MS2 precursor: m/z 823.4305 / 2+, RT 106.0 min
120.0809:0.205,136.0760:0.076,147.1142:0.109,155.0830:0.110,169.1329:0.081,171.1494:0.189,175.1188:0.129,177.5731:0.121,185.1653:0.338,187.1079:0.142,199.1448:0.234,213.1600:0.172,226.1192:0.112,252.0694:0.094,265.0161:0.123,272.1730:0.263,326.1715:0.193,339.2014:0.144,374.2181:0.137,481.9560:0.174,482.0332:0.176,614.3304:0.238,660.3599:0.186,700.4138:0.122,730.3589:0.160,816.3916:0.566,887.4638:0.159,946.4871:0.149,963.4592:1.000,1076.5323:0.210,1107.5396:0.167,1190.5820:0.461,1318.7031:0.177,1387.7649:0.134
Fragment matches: 175.12 = y1 +R, 272.17 = y2 +P, 614.33 = y5 +ENV, 816.39 = y7 +SD, 963.46 = y8 +F, 1076.53 = y9 +L, 1190.58 = y10 +N, 213.16 = b2 +LV, 339.20 = b4-H2O, 185.17 = a2, 187.11 = internal SV, 120.08 = Imm-F
Candidates, best first: {"LVGSVNLFSDENVPR": "firm"}
Modified residues: none
Chemical formula: C72H116N20O24
Precursor error: -0.4 ppm
Measured neutral mass: 1644.846 Da

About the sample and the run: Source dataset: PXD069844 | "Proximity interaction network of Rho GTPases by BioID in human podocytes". This one is from Homo sapiens. Sample details: material: immortalized podocytes, streptavidin pulldown; treatment: BioID bait Cdc42; genotype: wild type. Digestion enzyme: trypsin. Instrument = Orbitrap Fusion.